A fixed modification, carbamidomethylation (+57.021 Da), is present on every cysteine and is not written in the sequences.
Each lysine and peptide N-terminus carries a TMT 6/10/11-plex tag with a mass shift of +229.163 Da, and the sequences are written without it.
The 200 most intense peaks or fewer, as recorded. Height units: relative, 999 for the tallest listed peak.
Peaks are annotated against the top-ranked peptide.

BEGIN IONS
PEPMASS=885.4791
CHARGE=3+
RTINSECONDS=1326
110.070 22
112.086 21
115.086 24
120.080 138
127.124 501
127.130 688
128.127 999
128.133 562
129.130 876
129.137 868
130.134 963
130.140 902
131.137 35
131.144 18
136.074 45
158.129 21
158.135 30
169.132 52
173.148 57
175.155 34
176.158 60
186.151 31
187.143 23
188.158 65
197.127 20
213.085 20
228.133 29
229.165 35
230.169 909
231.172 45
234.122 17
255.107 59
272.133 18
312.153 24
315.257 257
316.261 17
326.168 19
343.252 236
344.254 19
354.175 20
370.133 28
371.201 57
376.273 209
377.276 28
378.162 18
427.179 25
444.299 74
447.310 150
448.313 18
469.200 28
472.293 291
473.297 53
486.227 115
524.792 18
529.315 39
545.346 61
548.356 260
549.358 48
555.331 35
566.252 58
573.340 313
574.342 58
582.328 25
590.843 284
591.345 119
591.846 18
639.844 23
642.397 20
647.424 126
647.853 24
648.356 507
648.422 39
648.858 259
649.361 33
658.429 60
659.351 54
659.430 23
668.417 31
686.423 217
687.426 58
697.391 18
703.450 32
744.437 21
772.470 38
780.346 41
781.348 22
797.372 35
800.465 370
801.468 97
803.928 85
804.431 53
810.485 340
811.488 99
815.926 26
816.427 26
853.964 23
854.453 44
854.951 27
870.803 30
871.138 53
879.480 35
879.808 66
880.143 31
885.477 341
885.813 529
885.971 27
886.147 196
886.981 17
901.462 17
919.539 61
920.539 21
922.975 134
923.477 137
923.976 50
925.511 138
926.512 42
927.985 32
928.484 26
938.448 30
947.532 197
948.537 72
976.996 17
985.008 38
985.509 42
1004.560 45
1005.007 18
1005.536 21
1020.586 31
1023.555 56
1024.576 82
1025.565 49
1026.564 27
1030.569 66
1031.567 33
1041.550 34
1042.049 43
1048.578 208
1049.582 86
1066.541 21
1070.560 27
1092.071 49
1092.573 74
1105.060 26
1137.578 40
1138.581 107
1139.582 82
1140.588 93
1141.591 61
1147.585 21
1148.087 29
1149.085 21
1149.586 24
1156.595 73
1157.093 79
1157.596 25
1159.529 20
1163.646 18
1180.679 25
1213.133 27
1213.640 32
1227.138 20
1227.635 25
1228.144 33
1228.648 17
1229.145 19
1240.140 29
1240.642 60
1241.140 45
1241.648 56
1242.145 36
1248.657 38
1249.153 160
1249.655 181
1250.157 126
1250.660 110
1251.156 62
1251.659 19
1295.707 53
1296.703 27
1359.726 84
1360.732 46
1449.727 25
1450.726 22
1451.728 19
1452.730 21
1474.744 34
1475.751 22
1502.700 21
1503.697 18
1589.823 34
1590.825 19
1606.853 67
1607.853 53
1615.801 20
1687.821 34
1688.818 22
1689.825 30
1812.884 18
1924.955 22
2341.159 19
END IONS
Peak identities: 376.273: y1 +K, 447.310: y2 +A, 548.356: y3 +T, 647.424: y4 +V, 810.485: y5 +Y, 925.511: y6 +D, 1024.576: y7 +V, 1180.679: y8 +R, 590.843: y8++, 1295.707: y9 +D, 648.356: y9++, 1606.853: y12 +PVD, 803.928: y12++, 854.453: y13++ +T, 927.985: y14++ +F, 985.008: y15++ +N, 1041.550: y16++ +L, 1092.071: y17++ +T, 1156.595: y18++ +E, 343.252: b1 +I, 472.293: b2 +E, 573.340: b3 +T, 686.423: b4 +L, 800.465: b5 +N, 947.532: b6 +F, 1048.578: b7 +T, 1359.726: b10 +PVD, 1474.744: b11 +D, 815.926: b12++ +R, 922.975: b14++ +VD, 1163.646: y8-NH3, 582.328: y8-NH3++, 639.844: y9-NH3++, 1589.823: y12-NH3, 1147.585: y18-H2O++, 555.331: b3-H2O, 668.417: b4-H2O, 1030.569: b7-H2O, 315.257: a1, 444.299: a2, 545.346: a3, 658.429: a4, 772.470: a5, 919.539: a6, 1020.586: a7, 879.480: p-H2O+++, 879.808: p-NH3+++, 885.477: p+++, 169.132: int(PV-CO), 197.127: int(PV), 228.133: int(LN), 272.133: int(DR), 312.153: int(PVD), 371.201: int(DRV), 378.162: int(VDY), 427.179: int(PVDD), 486.227: int(VDDR), 112.086: imm R-NH3, 120.080: imm F, 136.074: imm Y, 230.169: cleaved tag, 127.124: tag reporter, 127.130: tag reporter, 128.127: tag reporter, 128.133: tag reporter, 129.130: tag reporter, 129.137: tag reporter, 130.134: tag reporter, 130.140: tag reporter, 131.137: tag reporter, 131.144: tag reporter, 231.172: cleaved tag M+1, 316.261: a1 M+1, 344.254: b1 M+1, 377.276: y1 M+1, 448.313: y2 M+1, 473.297: b2 M+1, 549.358: y3 M+1, 574.342: b3 M+1, 591.345: y8++ M+1, 591.846: y8++ M+2, 648.422: y4 M+1, 648.858: y9++ M+1, 649.361: y9++ M+2, 659.430: a4 M+1, 687.426: b4 M+1, 801.468: b5 M+1, 804.431: y12++ M+1, 811.488: y5 M+1, 816.427: b12++ M+1, 854.951: y13++ M+1, 880.143: p-NH3+++ M+1, 885.813: p+++ M+1, 886.147: p+++ M+2, 920.539: a6 M+1, 923.477: b14++ M+1, 923.976: b14++ M+2, 926.512: y6 M+1, 928.484: y14++ M+1, 948.537: b6 M+1, 985.509: y15++ M+1, 1031.567: b7-H2O M+1, 1042.049: y16++ M+1, 1049.582: b7 M+1, 1092.573: y17++ M+1, 1148.087: y18-H2O++ M+1, 1157.093: y18++ M+1, 1157.596: y18++ M+2, 1296.703: y9 M+1, 1360.732: b10 M+1, 1475.751: b11 M+1, 1590.825: y12-NH3 M+1, 1607.853: y12 M+1
Best candidate: IETLNFTPVDDRVDYVTAK [confident]
Mass error: -8.1 ppm
Backbone bonds with an ion: 16 of 18
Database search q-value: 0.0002

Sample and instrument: The peptides come from proteins digested with trypsin. The fragmentation method was HCD.